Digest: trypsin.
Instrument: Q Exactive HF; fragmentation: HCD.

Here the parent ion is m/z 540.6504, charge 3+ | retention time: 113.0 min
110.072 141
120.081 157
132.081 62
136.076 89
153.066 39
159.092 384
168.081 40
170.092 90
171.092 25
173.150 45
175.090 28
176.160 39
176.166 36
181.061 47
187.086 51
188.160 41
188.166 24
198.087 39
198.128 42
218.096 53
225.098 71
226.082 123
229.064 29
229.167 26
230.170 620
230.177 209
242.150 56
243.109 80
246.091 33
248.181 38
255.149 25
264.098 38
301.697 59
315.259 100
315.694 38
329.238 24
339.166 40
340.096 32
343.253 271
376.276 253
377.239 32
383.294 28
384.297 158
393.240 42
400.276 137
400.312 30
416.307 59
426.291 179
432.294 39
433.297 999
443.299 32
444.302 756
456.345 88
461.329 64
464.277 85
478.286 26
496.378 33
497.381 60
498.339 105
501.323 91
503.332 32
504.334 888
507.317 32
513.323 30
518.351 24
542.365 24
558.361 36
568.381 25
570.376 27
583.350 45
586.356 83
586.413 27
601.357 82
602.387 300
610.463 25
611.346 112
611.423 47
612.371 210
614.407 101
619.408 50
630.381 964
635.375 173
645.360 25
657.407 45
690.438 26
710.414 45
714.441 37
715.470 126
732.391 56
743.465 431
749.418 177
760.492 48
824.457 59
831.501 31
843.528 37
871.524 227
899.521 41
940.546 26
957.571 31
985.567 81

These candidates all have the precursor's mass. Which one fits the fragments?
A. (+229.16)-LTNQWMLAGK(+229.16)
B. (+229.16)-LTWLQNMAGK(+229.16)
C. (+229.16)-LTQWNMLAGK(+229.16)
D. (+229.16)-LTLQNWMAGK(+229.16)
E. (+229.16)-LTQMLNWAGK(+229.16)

B

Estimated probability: 99%
Ion assignments:
- 376.276: y1
- 433.297: y2
- 504.334: y3
- 635.375: y4
- 749.418: y5
- 343.253: b1
- 444.302: b2
- 630.381: b3
- 743.465: b4
- 871.524: b5
- 985.567: b6
- 732.391: y5-NH3
- 426.291: b2-H2O
- 612.371: b3-H2O
- 315.259: a1
- 416.307: a2
- 602.387: a3
- 715.470: a4
- 843.528: a5
- 957.571: a6
- 218.096: internal-NM-CO
- 242.150: internal-LQ
- 243.109: internal-QN
- 246.091: internal-NM
- 159.092: W immonium
- 230.170: cleaved tag